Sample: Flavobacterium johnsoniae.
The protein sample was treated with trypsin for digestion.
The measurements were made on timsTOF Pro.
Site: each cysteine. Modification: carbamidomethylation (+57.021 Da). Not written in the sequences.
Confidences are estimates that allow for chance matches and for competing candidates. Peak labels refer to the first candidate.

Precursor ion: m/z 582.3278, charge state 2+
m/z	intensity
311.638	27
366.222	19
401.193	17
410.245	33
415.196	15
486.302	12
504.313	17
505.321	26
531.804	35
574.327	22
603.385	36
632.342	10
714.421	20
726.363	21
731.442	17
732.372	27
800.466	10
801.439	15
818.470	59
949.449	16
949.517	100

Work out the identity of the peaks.
504.31 = y5, 603.39 = y6 +V, 731.44 = y7 +Q, 366.22 = y7(2+), 818.47 = y8 +S, 949.52 = y9 +M, 531.80 = y10(2+) +L, 486.30 = y5-18, 714.42 = y7-17, 800.47 = y8-18, 801.44 = y8-17, 415.20 = b4-18

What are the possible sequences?
  TLMSQVTAGKK 0.99

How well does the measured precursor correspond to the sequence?
From the calculated m/z, 582.3263, an error of +2.6 ppm follows.